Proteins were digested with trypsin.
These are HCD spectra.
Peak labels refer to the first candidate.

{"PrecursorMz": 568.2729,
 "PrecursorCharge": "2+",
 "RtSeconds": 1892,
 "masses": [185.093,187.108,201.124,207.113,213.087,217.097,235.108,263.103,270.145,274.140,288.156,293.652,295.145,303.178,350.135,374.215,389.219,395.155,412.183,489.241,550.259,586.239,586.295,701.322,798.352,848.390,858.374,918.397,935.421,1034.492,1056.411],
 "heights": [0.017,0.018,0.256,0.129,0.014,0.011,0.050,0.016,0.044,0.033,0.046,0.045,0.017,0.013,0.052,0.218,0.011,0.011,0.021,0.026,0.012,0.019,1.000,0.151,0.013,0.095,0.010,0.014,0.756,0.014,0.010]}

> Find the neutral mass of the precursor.
1134.531 Da, i.e. (m/z − 1.00728) × 2.

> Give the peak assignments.
m/z 303.178: y2
m/z 374.215: y3
m/z 489.241: y4
m/z 586.295: y5
m/z 293.652: y5++
m/z 701.322: y6
m/z 848.390: y7
m/z 935.421: y8
m/z 1034.492: y9
m/z 201.124: b2
m/z 288.156: b3
m/z 918.397: y8-NH3
m/z 270.145: b3-H2O
m/z 185.093: internal-DP-CO
m/z 187.108: internal-VS
m/z 207.113: internal-SF-CO
m/z 213.087: internal-DP
m/z 217.097: internal-SF-H2O
m/z 235.108: internal-SF
m/z 263.103: internal-FD
m/z 350.135: internal-SFD
m/z 412.183: internal-PDAQ

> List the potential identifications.
TVSFDPDAQR, 0.99

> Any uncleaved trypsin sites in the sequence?
Missed cleavages: none.